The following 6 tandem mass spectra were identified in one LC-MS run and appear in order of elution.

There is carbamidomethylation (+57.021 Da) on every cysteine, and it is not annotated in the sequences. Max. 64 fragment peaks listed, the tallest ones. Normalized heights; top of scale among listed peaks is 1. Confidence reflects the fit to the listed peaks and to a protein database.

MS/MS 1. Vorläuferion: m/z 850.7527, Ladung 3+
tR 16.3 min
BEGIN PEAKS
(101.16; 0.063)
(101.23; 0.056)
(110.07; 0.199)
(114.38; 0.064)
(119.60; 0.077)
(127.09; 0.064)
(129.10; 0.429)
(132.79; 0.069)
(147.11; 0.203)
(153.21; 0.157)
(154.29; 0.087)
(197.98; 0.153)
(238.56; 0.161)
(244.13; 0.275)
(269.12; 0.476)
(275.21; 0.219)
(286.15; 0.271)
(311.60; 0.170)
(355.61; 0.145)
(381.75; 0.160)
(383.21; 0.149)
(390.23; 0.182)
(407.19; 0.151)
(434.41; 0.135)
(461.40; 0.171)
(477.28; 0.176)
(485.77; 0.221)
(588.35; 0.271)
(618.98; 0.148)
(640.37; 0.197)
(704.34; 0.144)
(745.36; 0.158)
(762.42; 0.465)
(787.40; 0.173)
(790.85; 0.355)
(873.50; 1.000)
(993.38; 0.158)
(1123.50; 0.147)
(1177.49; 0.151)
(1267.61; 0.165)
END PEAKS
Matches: {"ERPPPPAKPPPDEEEEDHIDKK": "90%"}
Calculated mass: 2549.2398 Da; Error: -1.4 ppm; Precursor neutral mass: 2549.236 Da; Stretches of unproven order: E1-R2, P4-K8, P10-D17, H18-I19
Annotation:
BEGIN PEAKS
(101.16; 0.063) [unknown]
(101.23; 0.056) [unknown]
(110.07; 0.199) [H immonium]
(114.38; 0.064) [unknown]
(119.60; 0.077) [unknown]
(127.09; 0.064) [unknown]
(129.10; 0.429) [y1-H2O]
(132.79; 0.069) [unknown]
(147.11; 0.203) [y1]
(153.21; 0.157) [unknown]
(154.29; 0.087) [unknown]
(197.98; 0.153) [unknown]
(238.56; 0.161) [unknown]
(244.13; 0.275) [internal-DK]
(269.12; 0.476) [b2-NH3]
(275.21; 0.219) [y2]
(286.15; 0.271) [b2]
(311.60; 0.170) [unknown]
(355.61; 0.145) [unknown]
(381.75; 0.160) [unknown]
(383.21; 0.149) [b3]
(390.23; 0.182) [y3]
(407.19; 0.151) [unknown]
(434.41; 0.135) [unknown]
(461.40; 0.171) [unknown]
(477.28; 0.176) [unknown]
(485.77; 0.221) [b9++]
(588.35; 0.271) [internal-PPPPAK]
(618.98; 0.148) [unknown]
(640.37; 0.197) [y5]
(704.34; 0.144) [unknown]
(745.36; 0.158) [unknown]
(762.42; 0.465) [unknown]
(787.40; 0.173) [unknown]
(790.85; 0.355) [y13++]
(873.50; 1.000) [b8]
(993.38; 0.158) [unknown]
(1123.50; 0.147) [unknown]
(1177.49; 0.151) [unknown]
(1267.61; 0.165) [unknown]
END PEAKS

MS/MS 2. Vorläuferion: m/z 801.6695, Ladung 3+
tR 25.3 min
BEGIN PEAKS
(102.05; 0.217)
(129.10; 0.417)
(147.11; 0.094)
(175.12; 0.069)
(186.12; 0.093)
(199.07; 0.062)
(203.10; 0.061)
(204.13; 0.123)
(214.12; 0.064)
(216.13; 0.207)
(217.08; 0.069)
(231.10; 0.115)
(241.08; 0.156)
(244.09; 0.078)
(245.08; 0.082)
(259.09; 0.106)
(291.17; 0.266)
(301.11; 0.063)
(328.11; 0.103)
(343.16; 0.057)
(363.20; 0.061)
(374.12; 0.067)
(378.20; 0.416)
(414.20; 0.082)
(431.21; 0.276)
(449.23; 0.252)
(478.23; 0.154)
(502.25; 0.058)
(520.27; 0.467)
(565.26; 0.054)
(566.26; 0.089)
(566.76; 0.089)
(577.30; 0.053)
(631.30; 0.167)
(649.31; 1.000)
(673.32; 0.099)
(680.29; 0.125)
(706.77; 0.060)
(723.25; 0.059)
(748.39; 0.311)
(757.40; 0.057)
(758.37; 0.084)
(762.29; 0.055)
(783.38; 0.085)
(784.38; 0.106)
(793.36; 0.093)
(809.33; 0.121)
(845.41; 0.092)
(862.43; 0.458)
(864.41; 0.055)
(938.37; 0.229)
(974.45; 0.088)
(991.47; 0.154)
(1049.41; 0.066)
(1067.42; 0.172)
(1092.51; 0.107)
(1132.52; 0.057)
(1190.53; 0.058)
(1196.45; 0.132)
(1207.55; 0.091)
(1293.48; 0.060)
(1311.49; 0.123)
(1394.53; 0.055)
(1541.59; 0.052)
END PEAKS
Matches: {"SKFDSDEEEEDTENVEAASSGK": "99%"}
Calculated mass: 2401.9881 Da; Error: -0.6 ppm; Precursor neutral mass: 2401.987 Da; Stretches of unproven order: S1-K2
Annotation:
BEGIN PEAKS
(102.05; 0.217) [E immonium]
(129.10; 0.417) [y1-H2O]
(147.11; 0.094) [y1]
(175.12; 0.069) [unknown]
(186.12; 0.093) [y2-H2O]
(199.07; 0.062) [internal-DT-H2O]
(203.10; 0.061) [internal-TE-CO]
(204.13; 0.123) [y2]
(214.12; 0.064) [internal-NV]
(216.13; 0.207) [b2]
(217.08; 0.069) [internal-DT]
(231.10; 0.115) [internal-TE]
(241.08; 0.156) [internal-EE-H2O]
(244.09; 0.078) [internal-EN]
(245.08; 0.082) [internal-DE]
(259.09; 0.106) [internal-EE]
(291.17; 0.266) [y3]
(301.11; 0.063) [unknown]
(328.11; 0.103) [unknown]
(343.16; 0.057) [internal-ENV]
(363.20; 0.061) [b3]
(374.12; 0.067) [internal-DEE]
(378.20; 0.416) [y4]
(414.20; 0.082) [internal-NVEA]
(431.21; 0.276) [unknown]
(449.23; 0.252) [y5]
(478.23; 0.154) [b4]
(502.25; 0.058) [y6-H2O]
(520.27; 0.467) [y6]
(565.26; 0.054) [b5]
(566.26; 0.089) [unknown]
(566.76; 0.089) [unknown]
(577.30; 0.053) [unknown]
(631.30; 0.167) [y7-H2O]
(649.31; 1.000) [y7]
(673.32; 0.099) [unknown]
(680.29; 0.125) [b6]
(706.77; 0.060) [b12++]
(723.25; 0.059) [unknown]
(748.39; 0.311) [y8]
(757.40; 0.057) [unknown]
(758.37; 0.084) [unknown]
(762.29; 0.055) [b13-H2O++]
(783.38; 0.085) [unknown]
(784.38; 0.106) [unknown]
(793.36; 0.093) [unknown]
(809.33; 0.121) [b7]
(845.41; 0.092) [y9-NH3]
(862.43; 0.458) [y9]
(864.41; 0.055) [unknown]
(938.37; 0.229) [b8]
(974.45; 0.088) [y10-NH3]
(991.47; 0.154) [y10]
(1049.41; 0.066) [b9-H2O]
(1067.42; 0.172) [b9]
(1092.51; 0.107) [y11]
(1132.52; 0.057) [unknown]
(1190.53; 0.058) [y12-NH3]
(1196.45; 0.132) [b10]
(1207.55; 0.091) [y12]
(1293.48; 0.060) [b11-H2O]
(1311.49; 0.123) [b11]
(1394.53; 0.055) [b12-H2O]
(1541.59; 0.052) [b13]
END PEAKS

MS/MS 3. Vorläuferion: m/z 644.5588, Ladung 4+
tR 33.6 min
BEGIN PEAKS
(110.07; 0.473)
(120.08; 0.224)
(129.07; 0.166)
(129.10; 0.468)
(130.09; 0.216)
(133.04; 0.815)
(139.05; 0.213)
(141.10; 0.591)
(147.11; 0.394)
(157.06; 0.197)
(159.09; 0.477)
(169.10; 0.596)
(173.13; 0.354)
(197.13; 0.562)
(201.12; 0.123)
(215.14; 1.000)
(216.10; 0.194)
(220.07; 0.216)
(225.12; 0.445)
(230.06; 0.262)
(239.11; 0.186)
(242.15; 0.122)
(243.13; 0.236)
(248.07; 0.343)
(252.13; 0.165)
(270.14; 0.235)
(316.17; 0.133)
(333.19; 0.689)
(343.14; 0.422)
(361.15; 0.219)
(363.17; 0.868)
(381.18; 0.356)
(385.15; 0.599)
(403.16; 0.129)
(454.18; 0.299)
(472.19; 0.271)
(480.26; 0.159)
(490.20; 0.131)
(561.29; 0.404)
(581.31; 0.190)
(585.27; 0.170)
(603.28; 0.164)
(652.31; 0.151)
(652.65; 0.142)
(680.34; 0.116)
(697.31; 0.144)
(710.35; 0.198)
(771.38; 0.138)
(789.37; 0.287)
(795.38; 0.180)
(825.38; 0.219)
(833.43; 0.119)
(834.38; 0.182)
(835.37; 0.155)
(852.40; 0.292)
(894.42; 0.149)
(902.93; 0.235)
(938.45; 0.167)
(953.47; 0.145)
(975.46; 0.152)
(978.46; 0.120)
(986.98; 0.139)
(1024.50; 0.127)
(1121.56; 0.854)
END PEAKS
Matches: {"ELCSLPATNTETHPAKDETFWK": "99%"}
Calculated mass: 2574.2061 Da; Error: +0.0 ppm; Precursor neutral mass: 2574.206 Da; Stretches of unproven order: E1-L2, T10-E11, T12-H13
Annotation:
BEGIN PEAKS
(110.07; 0.473) [H immonium]
(120.08; 0.224) [F immonium]
(129.07; 0.166) [unknown]
(129.10; 0.468) [y1-H2O]
(130.09; 0.216) [y1-NH3]
(133.04; 0.815) [C(cam) immonium]
(139.05; 0.213) [unknown]
(141.10; 0.591) [internal-PA-CO]
(147.11; 0.394) [y1]
(157.06; 0.197) [unknown]
(159.09; 0.477) [W immonium]
(169.10; 0.596) [internal-PA]
(173.13; 0.354) [internal-SL-CO]
(197.13; 0.562) [unknown]
(201.12; 0.123) [internal-SL]
(215.14; 1.000) [a2]
(216.10; 0.194) [internal-TN]
(220.07; 0.216) [internal-CS-CO]
(225.12; 0.445) [b2-H2O]
(230.06; 0.262) [internal-CS-H2O]
(239.11; 0.186) [internal-TH]
(242.15; 0.122) [unknown]
(243.13; 0.236) [b2]
(248.07; 0.343) [internal-CS]
(252.13; 0.165) [internal-PAT-H2O]
(270.14; 0.235) [internal-PAT]
(316.17; 0.133) [y2-NH3]
(333.19; 0.689) [y2]
(343.14; 0.422) [internal-LCS-H2O]
(361.15; 0.219) [internal-LCS]
(363.17; 0.868) [unknown]
(381.18; 0.356) [unknown]
(385.15; 0.599) [b3-H2O]
(403.16; 0.129) [b3]
(454.18; 0.299) [unknown]
(472.19; 0.271) [b4-H2O]
(480.26; 0.159) [y3]
(490.20; 0.131) [b4]
(561.29; 0.404) [y9++]
(581.31; 0.190) [y4]
(585.27; 0.170) [b5-H2O]
(603.28; 0.164) [b5]
(652.31; 0.151) [unknown]
(652.65; 0.142) [unknown]
(680.34; 0.116) [y11++]
(697.31; 0.144) [unknown]
(710.35; 0.198) [y5]
(771.38; 0.138) [b7]
(789.37; 0.287) [unknown]
(795.38; 0.180) [y13++]
(825.38; 0.219) [y6]
(833.43; 0.119) [unknown]
(834.38; 0.182) [unknown]
(835.37; 0.155) [unknown]
(852.40; 0.292) [y14++]
(894.42; 0.149) [y15-NH3++]
(902.93; 0.235) [y15++]
(938.45; 0.167) [y16++]
(953.47; 0.145) [y7]
(975.46; 0.152) [unknown]
(978.46; 0.120) [y17-NH3++]
(986.98; 0.139) [y17++]
(1024.50; 0.127) [y8]
(1121.56; 0.854) [y9]
END PEAKS

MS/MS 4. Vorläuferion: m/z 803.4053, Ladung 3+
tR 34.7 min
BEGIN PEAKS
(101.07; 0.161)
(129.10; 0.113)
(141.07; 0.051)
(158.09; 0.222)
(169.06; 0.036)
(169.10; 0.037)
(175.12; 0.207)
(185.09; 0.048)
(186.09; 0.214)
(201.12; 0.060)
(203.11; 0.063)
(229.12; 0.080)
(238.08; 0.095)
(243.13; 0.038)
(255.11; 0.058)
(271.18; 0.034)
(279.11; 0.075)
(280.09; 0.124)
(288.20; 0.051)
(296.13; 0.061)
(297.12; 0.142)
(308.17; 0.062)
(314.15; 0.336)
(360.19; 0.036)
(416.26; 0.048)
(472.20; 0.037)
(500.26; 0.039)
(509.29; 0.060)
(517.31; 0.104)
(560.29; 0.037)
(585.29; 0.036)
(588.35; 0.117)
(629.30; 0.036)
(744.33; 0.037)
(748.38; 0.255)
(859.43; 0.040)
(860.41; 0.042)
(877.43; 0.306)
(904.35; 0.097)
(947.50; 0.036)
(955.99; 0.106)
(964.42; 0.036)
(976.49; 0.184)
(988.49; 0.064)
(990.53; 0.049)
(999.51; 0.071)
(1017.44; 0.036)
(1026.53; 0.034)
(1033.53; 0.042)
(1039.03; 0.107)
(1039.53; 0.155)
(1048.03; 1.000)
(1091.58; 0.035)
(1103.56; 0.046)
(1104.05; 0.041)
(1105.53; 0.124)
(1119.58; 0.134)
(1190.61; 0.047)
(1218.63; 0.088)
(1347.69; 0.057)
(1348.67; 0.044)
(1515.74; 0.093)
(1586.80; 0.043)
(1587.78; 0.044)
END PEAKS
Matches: {"NAQPSPARAPAELEVECATQLR": "99%"}
Calculated mass: 2407.1914 Da; Error: +1.1 ppm; Precursor neutral mass: 2407.194 Da; Stretches of unproven order: N1-A2, P6-R8, A11-E12
Annotation:
BEGIN PEAKS
(101.07; 0.161) [Q immonium]
(129.10; 0.113) [unknown]
(141.07; 0.051) [unknown]
(158.09; 0.222) [a2]
(169.06; 0.036) [b2-NH3]
(169.10; 0.037) [internal-PA]
(175.12; 0.207) [y1]
(185.09; 0.048) [internal-PS]
(186.09; 0.214) [b2]
(201.12; 0.060) [internal-EV-CO]
(203.11; 0.063) [unknown]
(229.12; 0.080) [internal-EV]
(238.08; 0.095) [unknown]
(243.13; 0.038) [internal-EL]
(255.11; 0.058) [unknown]
(271.18; 0.034) [y2-NH3]
(279.11; 0.075) [unknown]
(280.09; 0.124) [unknown]
(288.20; 0.051) [y2]
(296.13; 0.061) [b3-H2O]
(297.12; 0.142) [b3-NH3]
(308.17; 0.062) [unknown]
(314.15; 0.336) [b3]
(360.19; 0.036) [unknown]
(416.26; 0.048) [y3]
(472.20; 0.037) [unknown]
(500.26; 0.039) [unknown]
(509.29; 0.060) [internal-PSPAR]
(517.31; 0.104) [y4]
(560.29; 0.037) [unknown]
(585.29; 0.036) [unknown]
(588.35; 0.117) [y5]
(629.30; 0.036) [unknown]
(744.33; 0.037) [unknown]
(748.38; 0.255) [y6]
(859.43; 0.040) [unknown]
(860.41; 0.042) [unknown]
(877.43; 0.306) [y7]
(904.35; 0.097) [unknown]
(947.50; 0.036) [unknown]
(955.99; 0.106) [y17++]
(964.42; 0.036) [unknown]
(976.49; 0.184) [y8]
(988.49; 0.064) [unknown]
(990.53; 0.049) [b10]
(999.51; 0.071) [y18++]
(1017.44; 0.036) [unknown]
(1026.53; 0.034) [unknown]
(1033.53; 0.042) [unknown]
(1039.03; 0.107) [y19-H2O++]
(1039.53; 0.155) [y19-NH3++]
(1048.03; 1.000) [y19++]
(1091.58; 0.035) [unknown]
(1103.56; 0.046) [y20-NH3++]
(1104.05; 0.041) [unknown]
(1105.53; 0.124) [y9]
(1119.58; 0.134) [unknown]
(1190.61; 0.047) [b12]
(1218.63; 0.088) [y10]
(1347.69; 0.057) [unknown]
(1348.67; 0.044) [unknown]
(1515.74; 0.093) [y13]
(1586.80; 0.043) [y14]
(1587.78; 0.044) [unknown]
END PEAKS

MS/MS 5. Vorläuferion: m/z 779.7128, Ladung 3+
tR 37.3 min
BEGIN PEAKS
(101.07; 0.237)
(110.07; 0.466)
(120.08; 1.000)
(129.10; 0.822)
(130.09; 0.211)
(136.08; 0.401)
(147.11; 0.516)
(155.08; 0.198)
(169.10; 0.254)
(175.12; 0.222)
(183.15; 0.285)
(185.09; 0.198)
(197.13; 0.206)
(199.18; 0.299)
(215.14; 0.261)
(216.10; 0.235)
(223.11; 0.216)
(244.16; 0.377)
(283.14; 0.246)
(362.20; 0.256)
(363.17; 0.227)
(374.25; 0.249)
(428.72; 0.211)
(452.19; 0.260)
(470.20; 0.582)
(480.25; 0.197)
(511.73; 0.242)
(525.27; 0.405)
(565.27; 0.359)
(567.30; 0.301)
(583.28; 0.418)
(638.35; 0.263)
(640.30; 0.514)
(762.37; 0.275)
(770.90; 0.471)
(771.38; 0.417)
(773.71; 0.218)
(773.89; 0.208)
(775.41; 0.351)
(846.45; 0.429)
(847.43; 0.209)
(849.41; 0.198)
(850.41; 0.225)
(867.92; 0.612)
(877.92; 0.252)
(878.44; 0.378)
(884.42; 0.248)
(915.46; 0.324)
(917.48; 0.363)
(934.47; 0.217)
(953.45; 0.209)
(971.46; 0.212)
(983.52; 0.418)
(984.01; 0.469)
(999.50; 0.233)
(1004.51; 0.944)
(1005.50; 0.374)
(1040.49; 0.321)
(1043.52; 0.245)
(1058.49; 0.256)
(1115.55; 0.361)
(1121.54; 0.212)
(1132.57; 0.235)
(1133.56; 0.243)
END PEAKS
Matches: {"SGSHTIGPFSSFQSAAHIYSQK": "99%"}
Calculated mass: 2336.1186 Da; Error: -0.8 ppm; Precursor neutral mass: 2336.117 Da; Stretches of unproven order: S1-T5, P8-F9, S20-Q21
Annotation:
BEGIN PEAKS
(101.07; 0.237) [Q immonium]
(110.07; 0.466) [H immonium]
(120.08; 1.000) [F immonium]
(129.10; 0.822) [y1-H2O]
(130.09; 0.211) [y1-NH3]
(136.08; 0.401) [Y immonium]
(147.11; 0.516) [y1]
(155.08; 0.198) [internal-GP]
(169.10; 0.254) [unknown]
(175.12; 0.222) [unknown]
(183.15; 0.285) [unknown]
(185.09; 0.198) [unknown]
(197.13; 0.206) [internal-TI-H2O]
(199.18; 0.299) [unknown]
(215.14; 0.261) [internal-TI]
(216.10; 0.235) [internal-QS]
(223.11; 0.216) [unknown]
(244.16; 0.377) [unknown]
(283.14; 0.246) [b6-H2O++]
(362.20; 0.256) [y3]
(363.17; 0.227) [internal-SFQ]
(374.25; 0.249) [unknown]
(428.72; 0.211) [unknown]
(452.19; 0.260) [b5-H2O]
(470.20; 0.582) [b5]
(480.25; 0.197) [unknown]
(511.73; 0.242) [unknown]
(525.27; 0.405) [y4]
(565.27; 0.359) [b6-H2O]
(567.30; 0.301) [unknown]
(583.28; 0.418) [b6]
(638.35; 0.263) [y5]
(640.30; 0.514) [b7]
(762.37; 0.275) [unknown]
(770.90; 0.471) [unknown]
(771.38; 0.417) [unknown]
(773.71; 0.218) [p-H2O+++]
(773.89; 0.208) [unknown]
(775.41; 0.351) [y6]
(846.45; 0.429) [y7]
(847.43; 0.209) [unknown]
(849.41; 0.198) [y15++]
(850.41; 0.225) [unknown]
(867.92; 0.612) [unknown]
(877.92; 0.252) [y16++]
(878.44; 0.378) [unknown]
(884.42; 0.248) [b9]
(915.46; 0.324) [unknown]
(917.48; 0.363) [y8]
(934.47; 0.217) [y17++]
(953.45; 0.209) [b10-H2O]
(971.46; 0.212) [b10]
(983.52; 0.418) [unknown]
(984.01; 0.469) [unknown]
(999.50; 0.233) [unknown]
(1004.51; 0.944) [y9]
(1005.50; 0.374) [unknown]
(1040.49; 0.321) [b11-H2O]
(1043.52; 0.245) [unknown]
(1058.49; 0.256) [b11]
(1115.55; 0.361) [y10-NH3]
(1121.54; 0.212) [unknown]
(1132.57; 0.235) [y10]
(1133.56; 0.243) [y10 M+1]
END PEAKS

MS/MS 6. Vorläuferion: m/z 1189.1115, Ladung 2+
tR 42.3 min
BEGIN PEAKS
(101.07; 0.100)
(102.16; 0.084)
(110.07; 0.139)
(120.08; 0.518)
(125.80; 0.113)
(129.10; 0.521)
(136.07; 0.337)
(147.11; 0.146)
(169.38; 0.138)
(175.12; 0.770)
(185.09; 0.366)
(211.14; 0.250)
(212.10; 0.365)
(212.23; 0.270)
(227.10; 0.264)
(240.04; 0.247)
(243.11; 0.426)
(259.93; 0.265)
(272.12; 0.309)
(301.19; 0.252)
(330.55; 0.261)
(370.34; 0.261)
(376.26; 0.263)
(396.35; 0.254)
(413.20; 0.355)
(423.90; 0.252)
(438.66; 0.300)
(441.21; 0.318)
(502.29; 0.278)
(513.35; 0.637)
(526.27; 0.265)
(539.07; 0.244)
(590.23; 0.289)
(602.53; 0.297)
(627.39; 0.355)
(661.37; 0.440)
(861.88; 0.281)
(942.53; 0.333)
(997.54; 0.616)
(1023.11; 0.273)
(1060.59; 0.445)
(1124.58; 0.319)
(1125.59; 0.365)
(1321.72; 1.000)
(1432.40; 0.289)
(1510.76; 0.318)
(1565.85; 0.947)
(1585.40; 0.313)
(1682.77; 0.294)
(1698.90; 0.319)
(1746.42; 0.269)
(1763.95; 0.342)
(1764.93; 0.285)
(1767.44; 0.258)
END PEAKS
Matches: {"SPSLDNPTPFPNLGPSENPLKR": "90%"}
Calculated mass: 2376.2074 Da; Error: +0.5 ppm; Precursor neutral mass: 2376.208 Da; Stretches of unproven order: S1-P2, L4-N6, P7-T8, P9-F10, P11-L13, G14-E17, P19-K21
Annotation:
BEGIN PEAKS
(101.07; 0.100) [unknown]
(102.16; 0.084) [unknown]
(110.07; 0.139) [unknown]
(120.08; 0.518) [F immonium]
(125.80; 0.113) [unknown]
(129.10; 0.521) [unknown]
(136.07; 0.337) [unknown]
(147.11; 0.146) [unknown]
(169.38; 0.138) [unknown]
(175.12; 0.770) [y1]
(185.09; 0.366) [b2]
(211.14; 0.250) [unknown]
(212.10; 0.365) [unknown]
(212.23; 0.270) [unknown]
(227.10; 0.264) [unknown]
(240.04; 0.247) [unknown]
(243.11; 0.426) [unknown]
(259.93; 0.265) [unknown]
(272.12; 0.309) [b3]
(301.19; 0.252) [unknown]
(330.55; 0.261) [unknown]
(370.34; 0.261) [unknown]
(376.26; 0.263) [unknown]
(396.35; 0.254) [unknown]
(413.20; 0.355) [internal-PSLD]
(423.90; 0.252) [unknown]
(438.66; 0.300) [unknown]
(441.21; 0.318) [unknown]
(502.29; 0.278) [unknown]
(513.35; 0.637) [y4]
(526.27; 0.265) [unknown]
(539.07; 0.244) [unknown]
(590.23; 0.289) [unknown]
(602.53; 0.297) [unknown]
(627.39; 0.355) [y5]
(661.37; 0.440) [y12++]
(861.88; 0.281) [unknown]
(942.53; 0.333) [unknown]
(997.54; 0.616) [y9]
(1023.11; 0.273) [unknown]
(1060.59; 0.445) [unknown]
(1124.58; 0.319) [unknown]
(1125.59; 0.365) [unknown]
(1321.72; 1.000) [y12]
(1432.40; 0.289) [unknown]
(1510.76; 0.318) [unknown]
(1565.85; 0.947) [y14]
(1585.40; 0.313) [unknown]
(1682.77; 0.294) [unknown]
(1698.90; 0.319) [unknown]
(1746.42; 0.269) [unknown]
(1763.95; 0.342) [y16]
(1764.93; 0.285) [unknown]
(1767.44; 0.258) [unknown]
END PEAKS

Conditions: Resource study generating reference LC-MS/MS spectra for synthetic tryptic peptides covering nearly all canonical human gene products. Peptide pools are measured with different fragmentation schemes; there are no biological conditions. The experiment used HCD for fragmentation. The peptides are synthetic standards.